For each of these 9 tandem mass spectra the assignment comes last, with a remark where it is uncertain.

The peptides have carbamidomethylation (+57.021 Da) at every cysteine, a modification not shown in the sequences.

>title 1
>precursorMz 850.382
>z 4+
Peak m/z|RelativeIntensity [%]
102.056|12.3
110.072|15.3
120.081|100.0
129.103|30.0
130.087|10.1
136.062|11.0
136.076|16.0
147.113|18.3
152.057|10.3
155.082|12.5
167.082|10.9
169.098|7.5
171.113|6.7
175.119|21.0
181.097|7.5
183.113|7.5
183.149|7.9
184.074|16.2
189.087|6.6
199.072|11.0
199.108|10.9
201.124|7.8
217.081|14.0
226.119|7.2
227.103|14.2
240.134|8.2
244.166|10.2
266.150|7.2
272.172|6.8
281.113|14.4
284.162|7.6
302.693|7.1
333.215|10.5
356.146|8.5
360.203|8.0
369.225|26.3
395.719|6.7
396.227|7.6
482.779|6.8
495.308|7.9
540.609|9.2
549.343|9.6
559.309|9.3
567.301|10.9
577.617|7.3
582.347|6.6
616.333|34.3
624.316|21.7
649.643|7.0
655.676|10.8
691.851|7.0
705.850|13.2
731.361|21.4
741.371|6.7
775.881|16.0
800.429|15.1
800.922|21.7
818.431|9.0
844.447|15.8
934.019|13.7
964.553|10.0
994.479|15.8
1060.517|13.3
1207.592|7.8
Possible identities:
1. RAPAVSHATNQNYAS(+79.97)PTESEFSELDGPESVK | fairly high, 95%
Annotated peaks:
147.113 → y1
333.215 → y3
559.309 → y5
616.333 → y6
731.361 → y7
844.447 → y8
1060.517 → y10
1207.592 → y11
495.308 → b5
582.347 → b6
360.203 → b7++
395.719 → b8++
567.301 → b11++
624.316 → b12++
705.850 → b13++
741.371 → b14++
129.103 → y1-H2O
130.087 → y1-NH3
775.881 → b15-H3PO4++
155.082 → int(GP)
169.098 → int(AP)
171.113 → int(AV)
181.097 → int(PT-H2O)
189.087 → int(ES-CO)
199.072 → int(ES-H2O)
199.108 → int(PT)
217.081 → int(ES)
227.103 → int(PE)
240.134 → int(APA)
102.056 → imm(E)
110.072 → imm(H)
120.081 → imm(F)
136.076 → imm(Y)

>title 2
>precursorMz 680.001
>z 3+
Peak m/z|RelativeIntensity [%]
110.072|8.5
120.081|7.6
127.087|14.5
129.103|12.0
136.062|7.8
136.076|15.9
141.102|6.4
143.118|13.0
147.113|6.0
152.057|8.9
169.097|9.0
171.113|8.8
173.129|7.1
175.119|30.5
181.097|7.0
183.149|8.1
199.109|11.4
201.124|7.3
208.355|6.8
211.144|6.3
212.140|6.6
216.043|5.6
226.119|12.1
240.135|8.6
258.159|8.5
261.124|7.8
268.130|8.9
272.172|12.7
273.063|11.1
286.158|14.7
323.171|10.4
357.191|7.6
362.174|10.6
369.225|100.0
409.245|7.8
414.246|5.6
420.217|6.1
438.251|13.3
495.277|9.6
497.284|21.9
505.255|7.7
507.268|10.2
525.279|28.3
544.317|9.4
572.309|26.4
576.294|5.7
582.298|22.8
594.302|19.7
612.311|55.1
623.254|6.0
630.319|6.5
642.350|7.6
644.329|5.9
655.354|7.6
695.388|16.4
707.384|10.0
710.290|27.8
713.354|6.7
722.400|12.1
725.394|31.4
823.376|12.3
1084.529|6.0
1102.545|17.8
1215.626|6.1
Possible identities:
1. YPTPIPTSSTGILSSS(+79.97)PPR | fairly high, 95%
Annotated peaks:
175.119 → y1
272.172 → y2
369.225 → y3
623.254 → y5
710.290 → y6
823.376 → y7
261.124 → b2
362.174 → b3
572.309 → b5
1102.545 → b11
1215.626 → b12
438.251 → y4-H3PO4
525.279 → y5-H3PO4
612.311 → y6-H3PO4
725.394 → y7-H3PO4
1084.529 → b11-H2O
544.317 → a5
143.118 → int(GI-CO)
171.113 → int(GI)
173.129 → int(LS-CO)
181.097 → int(PT-H2O)
183.149 → int(PI-CO)
199.109 → int(PT)
201.124 → int(LS)
211.144 → int(PI)
409.245 → int(PTPI)
136.076 → imm(Y)

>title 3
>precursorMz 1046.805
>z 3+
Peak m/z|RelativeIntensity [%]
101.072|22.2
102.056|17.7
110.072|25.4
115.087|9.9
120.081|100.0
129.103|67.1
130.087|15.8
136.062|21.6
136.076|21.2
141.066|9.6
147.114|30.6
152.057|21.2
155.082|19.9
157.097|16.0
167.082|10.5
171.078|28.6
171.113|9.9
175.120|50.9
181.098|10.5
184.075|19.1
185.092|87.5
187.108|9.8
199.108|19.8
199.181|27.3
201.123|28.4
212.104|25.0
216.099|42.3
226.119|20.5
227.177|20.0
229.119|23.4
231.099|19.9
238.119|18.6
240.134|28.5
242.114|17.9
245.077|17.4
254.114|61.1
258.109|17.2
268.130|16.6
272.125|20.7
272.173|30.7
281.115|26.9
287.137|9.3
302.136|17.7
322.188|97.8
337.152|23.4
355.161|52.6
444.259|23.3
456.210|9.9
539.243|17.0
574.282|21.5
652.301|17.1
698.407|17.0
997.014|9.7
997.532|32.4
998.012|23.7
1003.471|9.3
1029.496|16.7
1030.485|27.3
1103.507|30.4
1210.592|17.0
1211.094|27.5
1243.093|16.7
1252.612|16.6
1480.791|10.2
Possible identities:
1. (+42.01)-AASTTT(+79.97)PTATTRPFFTM(+15.99)NPTTTEHDFR | very low, 20%
2. (+42.01)-AASTTTPTATTRPFFT(+79.97)M(+15.99)NPTTTEHDFR | very low, 10%
3. (+42.01)-AASTTTPT(+79.97)ATTRPFFTM(+15.99)NPTTTEHDFR | very low, 5%
4. (+42.01)-AASTTTPTATT(+79.97)RPFFTM(+15.99)NPTTTEHDFR | very low, 5%
5. none of these | low, 60%
The peaks do not settle the modification site.
Annotated peaks under the best match:
175.120 → y1
322.188 → y2
574.282 → y4
1103.507 → y9
185.092 → b2
272.125 → b3
167.082 → b2-H2O
254.114 → b3-H2O
355.161 → b4-H2O
456.210 → b5-H2O
157.097 → a2
102.056 → imm(E)
110.072 → imm(H)
120.081 → imm(F)

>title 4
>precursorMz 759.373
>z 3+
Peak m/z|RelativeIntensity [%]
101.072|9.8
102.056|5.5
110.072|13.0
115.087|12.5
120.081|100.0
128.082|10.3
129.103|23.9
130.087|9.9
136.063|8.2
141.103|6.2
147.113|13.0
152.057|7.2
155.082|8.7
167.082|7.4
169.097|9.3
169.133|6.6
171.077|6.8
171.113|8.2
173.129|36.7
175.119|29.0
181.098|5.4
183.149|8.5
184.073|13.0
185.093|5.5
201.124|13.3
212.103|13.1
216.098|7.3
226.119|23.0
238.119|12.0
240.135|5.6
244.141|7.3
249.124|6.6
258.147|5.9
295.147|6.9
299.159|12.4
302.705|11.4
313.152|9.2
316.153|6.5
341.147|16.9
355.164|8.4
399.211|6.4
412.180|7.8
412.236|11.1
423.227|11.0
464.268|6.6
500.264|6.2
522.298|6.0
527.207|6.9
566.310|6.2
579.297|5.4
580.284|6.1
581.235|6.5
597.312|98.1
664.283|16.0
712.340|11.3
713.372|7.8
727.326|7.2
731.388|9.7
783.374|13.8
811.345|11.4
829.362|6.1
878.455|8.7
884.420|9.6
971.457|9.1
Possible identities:
1. TVDPQDAPNTPQEFTIVFEK | fairly high, 90%
Annotated peaks:
147.113 → y1
423.227 → y3
522.298 → y4
201.124 → b2
316.153 → b3
727.326 → b7
129.103 → y1-H2O
130.087 → y1-NH3
258.147 → y2-H2O
173.129 → a2
313.152 → int(PNT)
341.147 → int(DPQ)
355.164 → int(PQE)
101.072 → imm(Q)
102.056 → imm(E)
120.081 → imm(F)

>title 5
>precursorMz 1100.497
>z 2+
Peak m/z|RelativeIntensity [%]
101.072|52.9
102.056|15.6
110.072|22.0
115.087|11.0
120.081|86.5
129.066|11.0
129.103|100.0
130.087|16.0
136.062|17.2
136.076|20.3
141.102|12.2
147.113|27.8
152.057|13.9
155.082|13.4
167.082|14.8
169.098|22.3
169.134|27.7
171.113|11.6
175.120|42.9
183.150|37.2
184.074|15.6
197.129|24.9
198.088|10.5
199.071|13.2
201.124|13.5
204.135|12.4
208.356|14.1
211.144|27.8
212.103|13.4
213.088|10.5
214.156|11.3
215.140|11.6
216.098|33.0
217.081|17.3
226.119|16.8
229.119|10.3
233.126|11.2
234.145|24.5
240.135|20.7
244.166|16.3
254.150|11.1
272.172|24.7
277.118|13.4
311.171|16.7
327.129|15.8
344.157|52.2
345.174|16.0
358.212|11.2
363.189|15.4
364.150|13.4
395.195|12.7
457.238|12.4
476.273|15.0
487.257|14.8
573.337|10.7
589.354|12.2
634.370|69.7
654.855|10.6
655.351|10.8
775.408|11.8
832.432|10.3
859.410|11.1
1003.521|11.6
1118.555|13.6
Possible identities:
1. TNQIEDS(+79.97)TLDDLADLLESK | medium, 65%
2. TNQIEDST(+79.97)LDDLADLLESK | very low, 35%
The peaks do not settle the modification site.
Annotated peaks under the best match:
147.113 → y1
234.145 → y2
363.189 → y3
476.273 → y4
589.354 → y5
775.408 → y7
1003.521 → y9
1118.555 → y10
216.098 → b2
344.157 → b3
457.238 → b4
129.103 → y1-H2O
130.087 → y1-NH3
345.174 → y3-H2O
198.088 → b2-H2O
199.071 → b2-NH3
327.129 → b3-NH3
101.072 → imm(Q)
102.056 → imm(E)

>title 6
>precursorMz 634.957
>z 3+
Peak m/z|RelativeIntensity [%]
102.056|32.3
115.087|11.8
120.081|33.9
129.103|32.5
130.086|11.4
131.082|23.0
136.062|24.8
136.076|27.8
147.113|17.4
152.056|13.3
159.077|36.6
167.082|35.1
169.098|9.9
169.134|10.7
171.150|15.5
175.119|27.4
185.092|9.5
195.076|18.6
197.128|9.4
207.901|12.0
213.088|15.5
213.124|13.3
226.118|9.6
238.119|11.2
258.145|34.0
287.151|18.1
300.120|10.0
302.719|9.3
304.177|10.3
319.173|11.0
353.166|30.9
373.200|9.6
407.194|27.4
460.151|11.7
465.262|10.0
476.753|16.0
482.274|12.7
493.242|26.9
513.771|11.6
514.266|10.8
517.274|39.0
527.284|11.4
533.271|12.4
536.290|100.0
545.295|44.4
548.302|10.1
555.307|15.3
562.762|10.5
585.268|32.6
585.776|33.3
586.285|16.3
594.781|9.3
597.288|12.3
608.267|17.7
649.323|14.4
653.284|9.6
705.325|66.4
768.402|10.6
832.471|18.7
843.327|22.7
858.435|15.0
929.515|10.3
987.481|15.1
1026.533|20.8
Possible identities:
1. S(+79.97)PATPPPDIELPDSCVK | low, 50%
2. SPAT(+79.97)PPPDIELPDSCVK | low, 50%
The peaks do not settle the modification site.
Annotated peaks under the best match:
147.113 → y1
493.242 → y4
608.267 → y5
705.325 → y6
353.166 → y6++
843.327 → b8
129.103 → y1-H2O
130.086 → y1-NH3
167.082 → b2-H3PO4
238.119 → b3-H3PO4
533.271 → b6-H3PO4
858.435 → b9-H3PO4
987.481 → b10-H3PO4
300.120 → int(PDS)
407.194 → int(PPPD)
460.151 → int(PDSC)
649.323 → int(PPPDIE)
102.056 → imm(E)

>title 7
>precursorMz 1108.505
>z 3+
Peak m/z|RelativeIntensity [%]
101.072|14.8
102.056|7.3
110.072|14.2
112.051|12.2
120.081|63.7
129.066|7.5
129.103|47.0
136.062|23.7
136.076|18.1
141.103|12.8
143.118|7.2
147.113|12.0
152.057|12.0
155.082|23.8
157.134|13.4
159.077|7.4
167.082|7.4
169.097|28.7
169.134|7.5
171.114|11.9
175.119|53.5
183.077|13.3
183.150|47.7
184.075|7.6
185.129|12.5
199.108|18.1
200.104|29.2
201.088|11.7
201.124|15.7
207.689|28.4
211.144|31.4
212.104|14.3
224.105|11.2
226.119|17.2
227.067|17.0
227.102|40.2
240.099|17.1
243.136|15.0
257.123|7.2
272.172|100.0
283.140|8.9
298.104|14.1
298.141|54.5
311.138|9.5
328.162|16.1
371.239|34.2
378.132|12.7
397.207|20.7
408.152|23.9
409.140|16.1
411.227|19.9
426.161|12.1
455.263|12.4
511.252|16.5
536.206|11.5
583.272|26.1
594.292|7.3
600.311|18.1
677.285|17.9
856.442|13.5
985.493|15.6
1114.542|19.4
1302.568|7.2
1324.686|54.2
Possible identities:
1. AIDDDFILT(+79.97)ISDNEEDIPLEEEQEVVPR | medium, 65%
2. AIDDDFILTIS(+79.97)DNEEDIPLEEEQEVVPR | very low, 25%
The peaks do not settle the modification site.
Annotated peaks under the best match:
175.119 → y1
272.172 → y2
371.239 → y3
856.442 → y7
985.493 → y8
1114.542 → y9
1324.686 → y11
185.129 → b2
677.285 → b6
157.134 → a2
378.132 → int(DDF)
101.072 → imm(Q)
102.056 → imm(E)
120.081 → imm(F)

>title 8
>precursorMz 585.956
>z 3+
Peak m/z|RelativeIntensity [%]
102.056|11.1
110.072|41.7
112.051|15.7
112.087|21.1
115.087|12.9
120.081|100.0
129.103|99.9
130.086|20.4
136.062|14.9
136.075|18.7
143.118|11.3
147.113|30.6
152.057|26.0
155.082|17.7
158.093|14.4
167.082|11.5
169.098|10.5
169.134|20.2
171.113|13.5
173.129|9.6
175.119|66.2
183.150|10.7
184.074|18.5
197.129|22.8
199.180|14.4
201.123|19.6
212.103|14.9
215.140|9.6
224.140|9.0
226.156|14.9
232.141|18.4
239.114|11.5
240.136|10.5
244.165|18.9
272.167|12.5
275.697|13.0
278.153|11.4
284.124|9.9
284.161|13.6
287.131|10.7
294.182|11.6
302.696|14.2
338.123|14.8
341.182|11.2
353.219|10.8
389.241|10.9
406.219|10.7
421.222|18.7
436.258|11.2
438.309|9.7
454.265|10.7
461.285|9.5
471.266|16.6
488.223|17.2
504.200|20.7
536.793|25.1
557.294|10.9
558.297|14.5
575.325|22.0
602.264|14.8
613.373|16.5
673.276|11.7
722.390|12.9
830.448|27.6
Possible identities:
1. HTS(+79.97)LPGPGVSAARPSNK | fairly high, 85%
2. none of these | very low, 15%
Annotated peaks:
147.113 → y1
830.448 → y8
239.114 → b2
673.276 → b6
129.103 → y1-H2O
130.086 → y1-NH3
421.222 → b4-H3PO4
110.072 → imm(H)
112.087 → imm(R-NH3)

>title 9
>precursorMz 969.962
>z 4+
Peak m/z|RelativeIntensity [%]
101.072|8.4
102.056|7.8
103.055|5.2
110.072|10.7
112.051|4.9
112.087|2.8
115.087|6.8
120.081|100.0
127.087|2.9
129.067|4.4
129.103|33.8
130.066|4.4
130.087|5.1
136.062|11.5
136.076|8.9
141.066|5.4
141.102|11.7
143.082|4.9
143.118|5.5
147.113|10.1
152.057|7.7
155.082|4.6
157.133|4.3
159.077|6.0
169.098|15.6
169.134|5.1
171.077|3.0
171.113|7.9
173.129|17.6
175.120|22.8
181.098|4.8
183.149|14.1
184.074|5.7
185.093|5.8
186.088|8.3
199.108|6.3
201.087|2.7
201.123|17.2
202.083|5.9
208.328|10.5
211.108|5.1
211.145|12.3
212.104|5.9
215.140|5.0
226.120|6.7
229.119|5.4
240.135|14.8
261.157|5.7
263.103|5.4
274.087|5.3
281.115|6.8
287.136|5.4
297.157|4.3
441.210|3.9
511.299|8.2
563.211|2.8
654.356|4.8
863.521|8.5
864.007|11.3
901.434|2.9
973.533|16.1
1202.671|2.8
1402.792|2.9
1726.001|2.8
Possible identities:
1. FDDNASVDSGFAS(+79.97)ANSSTANLPLISLTKPHLDHLNK | very low, 15%
2. FDDNASVDSGFASANS(+79.97)STANLPLISLTKPHLDHLNK | very low, 15%
3. FDDNASVDSGFASANSS(+79.97)TANLPLISLTKPHLDHLNK | very low, 15%
4. FDDNASVDS(+79.97)GFASANSSTANLPLISLTKPHLDHLNK | very low, 15%
5. none of these | low, 40%
The peaks do not settle the modification site.
Annotated peaks under the best match:
147.113 → y1
261.157 → y2
511.299 → y4
973.533 → y8
1202.671 → y10
1402.792 → y12
1726.001 → y15
863.521 → y15++
263.103 → b2
563.211 → b5
129.103 → y1-H2O
130.087 → y1-NH3
287.136 → int(TAN)
110.072 → imm(H)
120.081 → imm(F)

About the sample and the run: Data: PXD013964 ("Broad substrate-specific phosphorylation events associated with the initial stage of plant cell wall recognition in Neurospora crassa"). Species sampled: Neurospora crassa. Protease: trypsin. The instrument was Q Exactive.